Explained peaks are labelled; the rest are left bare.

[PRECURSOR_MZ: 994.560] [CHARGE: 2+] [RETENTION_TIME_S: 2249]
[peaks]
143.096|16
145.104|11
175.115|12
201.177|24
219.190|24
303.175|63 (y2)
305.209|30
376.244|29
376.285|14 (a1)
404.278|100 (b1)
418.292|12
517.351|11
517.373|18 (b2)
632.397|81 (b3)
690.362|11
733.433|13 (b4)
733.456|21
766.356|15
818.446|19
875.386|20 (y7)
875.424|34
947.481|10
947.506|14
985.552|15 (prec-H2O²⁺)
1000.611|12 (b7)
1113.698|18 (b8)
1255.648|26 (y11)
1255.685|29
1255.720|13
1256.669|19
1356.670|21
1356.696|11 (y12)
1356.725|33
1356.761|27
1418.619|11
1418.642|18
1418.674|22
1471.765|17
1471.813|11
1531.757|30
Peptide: [iTRAQ8plex]-VIDTPGLLPSWSDQR (prob. 0.99)
PTMs: an iTRAQ 8-plex tag on the N-terminus | Elemental formula: C82[13C]7H142N23[15N]O27 | Theoretical neutral mass: 1987.0681 Da | Source protein: AIG1-type G domain-containing protein (Ahy_A02g007260, A0A445EC73) | Residues: 612-626 | Species: Arachis hypogaea | Order taken from the database: P5-L7, P9-D13, Q14-R15

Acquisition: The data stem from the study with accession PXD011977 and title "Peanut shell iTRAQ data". Organism(s): Arachis hypogaea. Sample details: run type: fraction series; material: shell; extract: high-pH reversed-phase peptide fraction; itraq channels: mixed treatment conditions. Proteolysis: trypsin. Note that the instrument was TripleTOF 5600.